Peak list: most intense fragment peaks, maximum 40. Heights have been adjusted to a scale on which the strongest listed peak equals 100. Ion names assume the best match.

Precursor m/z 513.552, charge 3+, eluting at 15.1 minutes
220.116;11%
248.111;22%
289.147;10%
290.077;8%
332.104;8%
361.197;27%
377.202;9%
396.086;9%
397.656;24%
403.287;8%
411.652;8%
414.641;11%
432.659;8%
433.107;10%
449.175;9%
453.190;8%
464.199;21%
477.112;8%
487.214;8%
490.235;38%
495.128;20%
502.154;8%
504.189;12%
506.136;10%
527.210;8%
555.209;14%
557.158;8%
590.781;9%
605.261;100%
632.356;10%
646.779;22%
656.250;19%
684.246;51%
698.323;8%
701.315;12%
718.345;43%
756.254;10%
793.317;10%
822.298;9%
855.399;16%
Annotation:
ion	m/z
y2+ +WR	361.197
y3+ +E	490.235
y4+ +D	605.261
y5+ +I	718.345
y6+ +H	855.399
b5+	684.246
y5-NH3+	701.315
b2-H2O+	248.111
b4-H2O+	555.209
a5+	656.250
Shortlist:
1. QHFC(cam)E(-h2o)HIDEWR | 0.75
Neutral mass: 1537.634 Da

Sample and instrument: The study asks how antifreeze protein III (AFP III) protects cynomolgus macaque sperm during cryopreservation. Sperm proteomes of three groups were compared: fresh sperm, sperm frozen-thawed without AFP III, and sperm frozen-thawed with 0.1 µg/ml AFP III. Washed sperm were sonicated in lysis buffer, and protein was quantified by BCA and digested with trypsin. Peptides were separated on a 25 cm C18 column with a nanoElute UHPLC and analysed label-free on a timsTOF Pro in PASEF mode. The sample: organism: Macaca fascicularis; material: sperm. Digestion of the proteins employed trypsin. Spectra were acquired on timsTOF Pro.